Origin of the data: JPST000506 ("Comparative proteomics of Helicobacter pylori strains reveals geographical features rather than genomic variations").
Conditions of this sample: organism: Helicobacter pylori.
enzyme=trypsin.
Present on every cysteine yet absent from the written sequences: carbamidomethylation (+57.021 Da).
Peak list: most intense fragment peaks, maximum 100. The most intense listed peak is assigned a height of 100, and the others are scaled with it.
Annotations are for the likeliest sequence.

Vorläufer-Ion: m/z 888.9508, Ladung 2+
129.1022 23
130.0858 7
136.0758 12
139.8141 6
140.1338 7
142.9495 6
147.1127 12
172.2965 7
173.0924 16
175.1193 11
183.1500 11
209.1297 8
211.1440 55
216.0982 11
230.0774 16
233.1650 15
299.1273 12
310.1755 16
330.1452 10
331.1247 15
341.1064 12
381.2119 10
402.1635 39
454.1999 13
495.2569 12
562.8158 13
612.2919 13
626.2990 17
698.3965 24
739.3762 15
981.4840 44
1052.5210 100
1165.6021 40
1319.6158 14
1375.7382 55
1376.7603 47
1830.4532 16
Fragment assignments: 129.1022 -> y1-H2O; 130.0858 -> y1-NH3; 136.0758 -> imm(Y); 147.1127 -> y1; 173.0924 -> b2; 183.1500 -> PL-CO internal; 211.1440 -> PL internal; 216.0982 -> TN internal; 230.0774 -> ND internal; 310.1755 -> y2; 331.1247 -> TND internal; 381.2119 -> y3; 402.1635 -> b4; 495.2569 -> y4; 612.2919 -> b6; 626.2990 -> y5; 739.3762 -> y6; 981.4840 -> y8; 1052.5210 -> y9; 1165.6021 -> y10; 1375.7382 -> y12; 1376.7603 -> y12 iso1
Ranking:
  ATNDPLLANQLMNAYK (0.99)
Molecular formula: C77H125N21O25S
Calculated mass: 1775.8876 Da
Precursor error: -0.3 ppm
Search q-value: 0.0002
Order not shown by the fragments: A1-T2, N3-D4, P5-L6, N9-Q10